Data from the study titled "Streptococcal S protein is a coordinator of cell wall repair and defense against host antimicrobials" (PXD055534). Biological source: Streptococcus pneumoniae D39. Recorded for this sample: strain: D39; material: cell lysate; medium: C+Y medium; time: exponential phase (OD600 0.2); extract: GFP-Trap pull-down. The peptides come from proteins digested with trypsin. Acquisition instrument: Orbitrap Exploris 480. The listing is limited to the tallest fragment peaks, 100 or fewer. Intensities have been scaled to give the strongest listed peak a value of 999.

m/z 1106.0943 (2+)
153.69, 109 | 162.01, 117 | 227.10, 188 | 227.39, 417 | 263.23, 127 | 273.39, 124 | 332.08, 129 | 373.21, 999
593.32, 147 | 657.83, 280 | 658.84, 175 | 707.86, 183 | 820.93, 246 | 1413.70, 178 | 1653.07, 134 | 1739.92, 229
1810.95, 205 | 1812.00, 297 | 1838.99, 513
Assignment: MGGDRVTIQNLEVVQVVPEK
How sure: 90%
PTMs: none | Monoisotopic mass: 2210.1729 Da | Cleavages seen: 6 of 19 | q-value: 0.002 | Protein: Large ribosomal subunit protein uL3 (rplC, Q04MN6) | Observed mass: 2210.174 Da
Interpreted peaks: 227.10: internal-PE, 373.21: y3, 593.32: b11^2, 657.83: b12^2, 820.93: b15^2, 1413.70: b13, 1739.92: b16, 1838.99: b17